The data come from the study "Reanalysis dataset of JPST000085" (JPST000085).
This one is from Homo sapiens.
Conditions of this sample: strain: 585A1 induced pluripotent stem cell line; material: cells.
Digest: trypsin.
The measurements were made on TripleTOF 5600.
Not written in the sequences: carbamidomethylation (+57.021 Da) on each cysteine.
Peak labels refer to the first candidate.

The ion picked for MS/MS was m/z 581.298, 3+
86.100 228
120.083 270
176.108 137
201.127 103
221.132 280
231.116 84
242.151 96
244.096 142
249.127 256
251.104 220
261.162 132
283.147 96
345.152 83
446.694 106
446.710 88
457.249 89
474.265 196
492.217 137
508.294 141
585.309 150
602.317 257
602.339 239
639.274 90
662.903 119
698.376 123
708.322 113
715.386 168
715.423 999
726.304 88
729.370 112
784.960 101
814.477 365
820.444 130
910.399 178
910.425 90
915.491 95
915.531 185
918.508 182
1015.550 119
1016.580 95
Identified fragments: 474.265: y(4) | 602.317: y(5) +Q | 715.423: y(6) +I | 814.477: y(7) +V | 915.531: y(8) +T | 1016.580: y(9) +T | 249.127: b(2) +FT | 492.217: b(5) +AGD | 639.274: b(6) +F | 726.304: b(7) +S | 457.249: y(4)-NH3 | 585.309: y(5)-NH3 | 698.376: y(6)-NH3 | 231.116: b(2)-H2O | 910.399: b(9)-H2O | 221.132: a(2) | 242.151: int. IQ | 120.083: immonium F
Candidate sequences: {"FTAGDFSTTVIQNVNK": "99%"}
Modified residues: none | Formula: C77H120N20O26 | Calculated monoisotopic mass: 1740.8683 Da | Intensity explained: 57% | Precursor neutral mass: 1740.872 Da